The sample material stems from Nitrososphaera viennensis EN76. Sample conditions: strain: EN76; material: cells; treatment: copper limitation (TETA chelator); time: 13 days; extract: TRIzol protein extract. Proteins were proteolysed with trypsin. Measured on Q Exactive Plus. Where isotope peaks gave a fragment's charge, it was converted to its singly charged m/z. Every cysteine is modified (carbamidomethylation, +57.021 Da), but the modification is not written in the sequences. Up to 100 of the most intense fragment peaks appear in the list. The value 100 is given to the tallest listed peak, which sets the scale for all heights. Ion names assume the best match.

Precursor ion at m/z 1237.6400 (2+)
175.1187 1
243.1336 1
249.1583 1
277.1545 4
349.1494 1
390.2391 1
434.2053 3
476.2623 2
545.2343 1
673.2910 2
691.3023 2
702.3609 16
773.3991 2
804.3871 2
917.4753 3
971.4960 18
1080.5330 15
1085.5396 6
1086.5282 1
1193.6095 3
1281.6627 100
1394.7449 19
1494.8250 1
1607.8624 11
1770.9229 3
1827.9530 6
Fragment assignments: 1281.6627: y12, 1394.7449: y13, 971.4960: y9, 702.3609: y6, 1080.5330: b9, 1607.8624: y15, 1827.9530: y17, 1085.5396: y10, 277.1545: b2, 1770.9229: y16, 1193.6095: b10, 434.2053: int. GYNV, 773.3991: y7, 476.2623: y4, 349.1494: int. QGY, 243.1336: int. IE, 249.1583: a2, 175.1187: y1, 390.2391: b3
Possible peptides:
#1 YLIEQGYNVIPVNPTAPEIMGR (0.99)
PTMs: none
Elemental formula: C112H176N28O33S
Monoisotopic mass: 2473.2675 Da
Mass error: -0.8 ppm
Share of listed intensity explained: 95%
Cleavages seen: 13 of 21
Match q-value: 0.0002
Residues whose order the peaks leave open: Y1-L2, E4-Q5, N8-V9, P11-V12, P14-T15, P17-E18, I19-G21